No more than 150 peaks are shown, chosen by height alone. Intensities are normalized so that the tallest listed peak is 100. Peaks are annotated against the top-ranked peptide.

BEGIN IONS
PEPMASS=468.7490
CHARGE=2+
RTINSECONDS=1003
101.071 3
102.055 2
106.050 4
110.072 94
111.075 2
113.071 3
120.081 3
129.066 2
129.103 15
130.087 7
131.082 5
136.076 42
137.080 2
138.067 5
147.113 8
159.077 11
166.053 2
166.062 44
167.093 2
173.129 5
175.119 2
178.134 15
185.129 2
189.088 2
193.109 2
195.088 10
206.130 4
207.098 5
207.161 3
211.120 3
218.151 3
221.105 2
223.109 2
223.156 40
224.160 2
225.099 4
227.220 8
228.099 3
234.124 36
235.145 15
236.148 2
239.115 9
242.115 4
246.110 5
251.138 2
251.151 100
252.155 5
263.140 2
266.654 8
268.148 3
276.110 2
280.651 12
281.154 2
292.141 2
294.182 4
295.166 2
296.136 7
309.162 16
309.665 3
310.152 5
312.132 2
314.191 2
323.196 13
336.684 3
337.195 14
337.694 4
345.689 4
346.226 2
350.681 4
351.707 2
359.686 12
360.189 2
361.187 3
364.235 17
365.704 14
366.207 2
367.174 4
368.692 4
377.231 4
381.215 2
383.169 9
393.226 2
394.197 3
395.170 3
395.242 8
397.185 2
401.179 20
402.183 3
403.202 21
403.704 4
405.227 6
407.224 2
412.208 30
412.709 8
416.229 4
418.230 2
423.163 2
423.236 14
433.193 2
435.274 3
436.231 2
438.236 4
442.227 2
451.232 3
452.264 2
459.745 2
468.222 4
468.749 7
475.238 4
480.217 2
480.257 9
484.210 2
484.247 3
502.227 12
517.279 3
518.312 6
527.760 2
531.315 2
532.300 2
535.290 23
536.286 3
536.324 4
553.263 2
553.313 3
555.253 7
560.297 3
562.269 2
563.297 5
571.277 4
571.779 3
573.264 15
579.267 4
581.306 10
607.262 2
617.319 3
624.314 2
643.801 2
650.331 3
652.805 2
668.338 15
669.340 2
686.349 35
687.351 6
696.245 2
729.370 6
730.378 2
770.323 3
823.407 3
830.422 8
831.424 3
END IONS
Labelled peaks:
- y1, 106.050
- imm H, 110.072
- imm H 13C, 111.075
- internal GT-CO, 131.082
- internal GT, 159.077
- internal HG-CO, 167.093
- internal LA, 185.129
- y2-H2O, 189.088
- internal HG, 195.088
- y2, 207.098
- internal TH-CO, 211.120
- internal TH-H2O, 221.105
- a2, 223.156
- a2 13C, 224.160
- internal TH, 239.115
- y3-H2O, 246.110
- b2, 251.151
- b2 13C, 252.155
- internal ATH-H2O, 292.141
- internal THG, 296.136
- internal ATH, 310.152
- b6^2+, 337.195
- b6^2+ 13C, 337.694
- b3-H2O, 346.226
- b3, 364.235
- b7^2+, 365.704
- b7^2+ 13C, 366.207
- internal ATHG, 367.174
- y4-H2O, 383.169
- internal THGT, 397.185
- y4, 401.179
- y4 13C, 402.183
- y8-H2O^2+, 403.202
- y8-H2O^2+ 13C, 403.704
- b8-H2O^2+, 407.224
- y8^2+, 412.208
- y8^2+ 13C, 412.709
- b8^2+, 416.229
- internal HLAT, 423.236
- b4, 435.274
- precursor-H2O^2+, 459.745
- precursor^2+, 468.749
- y5, 502.227
- b5-H2O, 518.312
- b5, 536.324
- y6-H2O, 555.253
- y6, 573.264
- y7-H2O, 668.338
- y7-H2O 13C, 669.340
- y7, 686.349
- y7 13C, 687.351
- y8, 823.407
Possible peptides:
- LHLATHGTS [high, 99%]
Mods: none; Mass error: +1.0 ppm; Share of listed intensity explained: 54%; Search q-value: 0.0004; Protein: Wilms tumor protein homolog (42sp43, A0A8M1NDU3); Protein positions: 129-137; Cleavage: one end was not made by the enzyme; Order not fixed by the main ion series: none

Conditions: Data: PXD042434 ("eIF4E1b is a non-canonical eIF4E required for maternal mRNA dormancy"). The specimen is from Danio rerio. The digestion used trypsin. Fragment ions were generated by HCD.